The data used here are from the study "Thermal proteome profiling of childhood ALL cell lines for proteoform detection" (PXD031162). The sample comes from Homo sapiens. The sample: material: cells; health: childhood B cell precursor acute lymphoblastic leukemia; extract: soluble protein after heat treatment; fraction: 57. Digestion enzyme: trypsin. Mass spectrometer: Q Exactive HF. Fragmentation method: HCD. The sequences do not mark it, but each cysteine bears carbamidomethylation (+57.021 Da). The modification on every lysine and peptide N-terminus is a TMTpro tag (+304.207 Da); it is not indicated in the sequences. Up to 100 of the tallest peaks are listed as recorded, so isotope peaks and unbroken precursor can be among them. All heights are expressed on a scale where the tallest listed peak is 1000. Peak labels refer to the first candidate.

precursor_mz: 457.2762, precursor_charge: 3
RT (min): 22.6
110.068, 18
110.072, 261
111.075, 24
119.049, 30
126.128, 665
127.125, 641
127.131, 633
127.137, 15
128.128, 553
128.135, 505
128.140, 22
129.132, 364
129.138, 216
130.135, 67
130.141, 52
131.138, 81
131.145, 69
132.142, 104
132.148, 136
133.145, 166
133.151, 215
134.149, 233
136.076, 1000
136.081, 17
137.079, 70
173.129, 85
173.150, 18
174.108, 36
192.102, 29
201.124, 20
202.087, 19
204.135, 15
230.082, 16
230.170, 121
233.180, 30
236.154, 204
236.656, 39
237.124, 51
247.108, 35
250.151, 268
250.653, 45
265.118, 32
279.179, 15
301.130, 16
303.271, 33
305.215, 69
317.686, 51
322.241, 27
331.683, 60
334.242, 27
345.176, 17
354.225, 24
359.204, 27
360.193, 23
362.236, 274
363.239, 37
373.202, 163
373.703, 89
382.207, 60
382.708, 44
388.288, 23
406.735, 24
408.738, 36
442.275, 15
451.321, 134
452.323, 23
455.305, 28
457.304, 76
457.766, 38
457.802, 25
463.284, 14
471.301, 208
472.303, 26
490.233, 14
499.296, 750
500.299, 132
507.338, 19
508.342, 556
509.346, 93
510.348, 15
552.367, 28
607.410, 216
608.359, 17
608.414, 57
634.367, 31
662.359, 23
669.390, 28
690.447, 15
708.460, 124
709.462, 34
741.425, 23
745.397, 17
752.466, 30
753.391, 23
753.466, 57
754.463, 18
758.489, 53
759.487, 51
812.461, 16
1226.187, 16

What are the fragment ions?
y(1) 451.321 | y(2) 508.342 | y(3) 607.410 | y(4) 708.460 | b(1) 362.236 | b(2) 499.296 | b(2)²⁺ 250.151 | b(3) 662.359 | b(3)²⁺ 331.683 | b(4)²⁺ 382.207 | y(4)-H2O 690.447 | b(4)-H2O 745.397 | b(4)-H2O²⁺ 373.202 | a(1) 334.242 | a(2) 471.301 | a(3) 634.367 | int. TV-CO 173.129 | int. TV 201.124 | int. YT-CO 237.124 | int. YT-H2O 247.108 | int. YT 265.118 | int. HY 301.130 | imm. H 110.072 | imm. Y 136.076 | cleaved tag 305.215 | reporter ion 126.128 | reporter ion 127.125 | reporter ion 127.131 | reporter ion 127.137 | reporter ion 128.128 | reporter ion 128.135 | reporter ion 128.140 | reporter ion 129.132 | reporter ion 129.138 | reporter ion 130.135 | reporter ion 130.141 | reporter ion 131.138 | reporter ion 131.145 | reporter ion 132.142 | reporter ion 132.148 | reporter ion 133.145 | reporter ion 133.151 | reporter ion 134.149 | imm. H isotope 111.075 | imm. Y isotope 137.079 | b(2)²⁺ isotope 250.653 | b(1) isotope 363.239 | b(4)-H2O²⁺ isotope 373.703 | b(4)²⁺ isotope 382.708 | y(1) isotope 452.323 | a(2) isotope 472.303 | b(2) isotope 500.299 | y(2) isotope 509.346 | y(2) 2nd isotope 510.348 | y(3) isotope 608.414 | y(4) isotope 709.462

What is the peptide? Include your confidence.
GHYTVGK, 95%

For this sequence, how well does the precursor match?
Taking 457.2743 as the calculated m/z, the error equals +4.1 ppm.

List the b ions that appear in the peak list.
b1, b2, b3 and b4.

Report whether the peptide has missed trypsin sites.
No, none.